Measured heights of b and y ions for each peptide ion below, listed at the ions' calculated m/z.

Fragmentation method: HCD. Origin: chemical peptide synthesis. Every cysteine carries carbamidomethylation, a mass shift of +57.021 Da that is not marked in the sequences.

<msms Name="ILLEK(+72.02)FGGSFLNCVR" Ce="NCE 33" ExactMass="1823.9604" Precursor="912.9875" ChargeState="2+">
<productMz>175.119 227.175 274.187 340.259 469.302 669.418 816.487 952.467 1009.488</productMz>
<rel>0.28 1.00 0.07 0.19 0.11 0.07 0.02 0.19 0.41</rel>
<assignment>"y1" "b2" "y2" "b3" "b4" "b5" "b6" "y8" "y9"</assignment>
</msms>

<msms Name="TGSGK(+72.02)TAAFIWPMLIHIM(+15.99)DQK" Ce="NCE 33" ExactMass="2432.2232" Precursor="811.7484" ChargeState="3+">
<productMz>147.113 159.076 246.108 275.171 503.246 537.234 572.796 621.323 650.318 675.331 714.362 746.368 787.377 879.957 893.436 900.461 1006.520 1013.545 1144.585 1192.600 1241.638 1427.717</productMz>
<rel>0.28 0.17 0.06 0.19 0.12 0.10 0.06 0.40 0.16 0.07 0.27 0.09 0.30 0.07 0.14 0.24 0.14 0.12 0.11 0.07 1.00 0.26</rel>
<assignment>"y1" "b2" "b3" "y2" "b5" "y4" "y9++" "y10++" "y5" "b7" "y11++" "b8" "y6" "y14++" "b9" "y7" "b10" "y8" "y9" "b11" "y10" "y11"</assignment>
</msms>

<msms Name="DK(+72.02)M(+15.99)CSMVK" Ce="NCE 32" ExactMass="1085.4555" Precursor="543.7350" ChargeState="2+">
<productMz>147.113 246.181 312.646 316.150 377.222 421.148 463.186 464.254 623.216</productMz>
<rel>1.00 0.38 0.01 0.62 0.15 0.01 0.16 0.24 0.01</rel>
<assignment>"y1" "y2" "y5++" "b2" "y3" "b6++" "b3" "y4" "b4"</assignment>
</msms>

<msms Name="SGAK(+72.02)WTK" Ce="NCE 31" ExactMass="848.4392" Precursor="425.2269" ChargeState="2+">
<productMz>145.061 147.113 216.098 248.160 317.682 353.200 381.711 416.214 434.240 602.293 634.356 703.341 705.393 762.414</productMz>
<rel>0.88 1.00 0.20 0.34 0.10 0.25 0.22 0.32 0.51 0.05 0.76 0.04 0.68 0.65</rel>
<assignment>"b2" "y1" "b3" "y2" "y4++" "y5++" "y6++" "b4" "y3" "b5" "y4" "b6" "y5" "y6"</assignment>
</msms>

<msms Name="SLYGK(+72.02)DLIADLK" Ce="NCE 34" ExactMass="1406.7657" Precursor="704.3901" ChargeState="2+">
<productMz>147.113 201.123 260.197 364.187 375.224 421.208 446.261 494.290 559.345 604.332 621.324 672.429 736.351 787.456 849.435 987.572 1044.594 1207.657</productMz>
<rel>0.28 0.57 0.59 0.07 0.29 0.28 0.58 0.05 0.30 0.05 0.09 0.29 0.02 0.60 0.01 0.23 1.00 0.49</rel>
<assignment>"y1" "b2" "y2" "b3" "y3" "b4" "y4" "y8++" "y5" "y10++" "b5" "y6" "b6" "y7" "b7" "y8" "y9" "y10"</assignment>
</msms>

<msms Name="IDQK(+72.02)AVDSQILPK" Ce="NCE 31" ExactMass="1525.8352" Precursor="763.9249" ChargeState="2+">
<productMz>147.113 229.118 244.166 357.177 357.250 364.203 465.232 470.334 529.262 557.293 585.840 598.392 628.330 642.346 649.869 685.424 727.398 800.451 842.425 899.520 929.457 970.557 1057.516 1170.673 1283.684 1298.731 1413.758</productMz>
<rel>0.17 0.16 1.00 0.25 0.34 0.01 0.01 0.05 0.01 0.27 0.03 0.02 0.14 0.02 0.03 0.21 0.14 0.33 0.03 0.41 0.01 0.67 0.04 0.22 0.01 0.03 0.04</rel>
<assignment>"y1" "b2" "y2" "b3" "y3" "b6++" "b8++" "y4" "b9++" "b4" "y10++" "y5" "b5" "b11++" "y11++" "y6" "b6" "y7" "b7" "y8" "b8" "y9" "b9" "y10" "b11" "y11" "y12"</assignment>
</msms>

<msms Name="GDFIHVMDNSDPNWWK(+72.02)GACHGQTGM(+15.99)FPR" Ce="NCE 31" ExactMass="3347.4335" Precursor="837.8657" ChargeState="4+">
<productMz>173.056 175.119 210.124 272.172 312.152 320.124 362.676 419.240 458.205 512.234 523.745 570.267 616.256 623.297 636.287 667.790 669.336 724.345 800.376 852.403 909.389 909.425 915.403 1026.430 1029.446 1046.484 1116.478 1231.505 1334.573 1390.094 1442.600 2020.891</productMz>
<rel>0.15 0.43 0.04 0.31 0.04 0.22 0.02 0.07 0.02 0.04 0.25 0.37 0.21 0.30 0.06 0.02 0.61 0.27 0.29 0.27 0.04 0.33 0.30 0.12 0.16 0.13 0.10 1.00 0.04 0.01 0.22 0.02</rel>
<assignment>"b2" "y1" "y3++" "y2" "y5++" "b3" "y6++" "y3" "b8++" "y13+++" "y9++" "b5" "b11++" "y5" "y15+++" "y12++" "b6" "y6" "b7" "y7" "b23+++" "y8" "b8" "b26+++" "b9" "y9" "b10" "b11" "y12" "y23++" "b13" "y16"</assignment>
</msms>